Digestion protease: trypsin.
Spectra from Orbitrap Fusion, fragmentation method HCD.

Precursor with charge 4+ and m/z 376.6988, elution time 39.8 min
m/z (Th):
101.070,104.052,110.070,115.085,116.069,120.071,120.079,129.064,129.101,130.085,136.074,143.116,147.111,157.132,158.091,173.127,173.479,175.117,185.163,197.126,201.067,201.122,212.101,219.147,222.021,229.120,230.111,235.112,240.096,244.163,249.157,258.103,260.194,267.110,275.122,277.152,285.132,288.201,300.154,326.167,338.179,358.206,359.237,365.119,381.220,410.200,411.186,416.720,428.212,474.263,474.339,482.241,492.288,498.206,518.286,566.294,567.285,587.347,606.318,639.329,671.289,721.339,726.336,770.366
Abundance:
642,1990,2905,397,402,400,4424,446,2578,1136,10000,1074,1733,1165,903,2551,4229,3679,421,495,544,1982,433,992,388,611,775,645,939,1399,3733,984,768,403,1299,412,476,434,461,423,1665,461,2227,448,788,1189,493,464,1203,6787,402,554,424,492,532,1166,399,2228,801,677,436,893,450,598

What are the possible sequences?
1) QEIGIMNSLHHPK 99%

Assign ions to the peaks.
ion	m/z
y1	147.111
y2	244.163
y3	381.220
y7++	416.720
y8++	482.241
y10++	567.285
b2	258.103
b4	428.212
y1-H2O	129.101
y1-NH3	130.085
b2-H2O	240.096
b4-H2O	410.200
b4-NH3	411.186
a1	101.070
a2	230.111
immonium M	104.052
immonium H	110.070

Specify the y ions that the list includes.
y1, y2, y3, y7, y8 and y10.

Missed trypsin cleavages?
None were missed.